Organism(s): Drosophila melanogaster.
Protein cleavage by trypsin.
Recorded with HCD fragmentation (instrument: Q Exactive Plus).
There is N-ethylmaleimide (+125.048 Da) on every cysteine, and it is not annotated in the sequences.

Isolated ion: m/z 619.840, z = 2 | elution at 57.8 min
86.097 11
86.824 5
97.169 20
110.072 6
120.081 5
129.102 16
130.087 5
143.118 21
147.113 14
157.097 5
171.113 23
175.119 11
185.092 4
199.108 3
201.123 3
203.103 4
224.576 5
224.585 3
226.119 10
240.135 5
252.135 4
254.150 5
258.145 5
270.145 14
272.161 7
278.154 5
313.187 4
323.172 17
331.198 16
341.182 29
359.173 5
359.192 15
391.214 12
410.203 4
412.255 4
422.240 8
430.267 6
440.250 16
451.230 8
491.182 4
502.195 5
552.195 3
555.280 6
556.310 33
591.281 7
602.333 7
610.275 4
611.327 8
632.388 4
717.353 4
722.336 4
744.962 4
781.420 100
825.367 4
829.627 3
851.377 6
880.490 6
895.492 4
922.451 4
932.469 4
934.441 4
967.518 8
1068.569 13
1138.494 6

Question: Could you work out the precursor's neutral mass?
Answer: Multiplying (m/z − 1.00728) by 2 gives a neutral mass of 1237.665 Da.

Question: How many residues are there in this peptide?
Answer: The peptide has 12 residues.

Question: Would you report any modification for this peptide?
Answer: No modifications to list.

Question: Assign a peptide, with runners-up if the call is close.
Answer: AVTSVPQPQPSK
Estimated confidence: 0.99
Alternatives: none found

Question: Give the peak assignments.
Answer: 129.102 (y1-18), 130.087 (y1-17), 143.118 (a2), 147.113 (y1), 171.113 (b2), 185.092 (internal-PS), 201.123 (internal-VT), 226.119 (internal-PQ), 254.150 (b3-18), 272.161 (b3), 313.187 (y3-18), 323.172 (internal-PQP), 331.198 (y3), 341.182 (b4-18), 359.192 (b4), 391.214 (y7^2), 410.203 (internal-PQPS), 422.240 (internal-VPQP), 440.250 (b5-18), 451.230 (internal-PQPQ), 556.310 (y5), 611.327 (prec-17^2), 781.420 (y7), 880.490 (y8), 967.518 (y9), 1068.569 (y10)
Apparently also in the isolation window: VGTEESEVEMK, charge 2, m/z 619.28; its peaks: 157.097 (b2), 258.145 (b3), 278.154 (y2), 722.336 (y6), 851.377 (y7), 1138.494 (y10)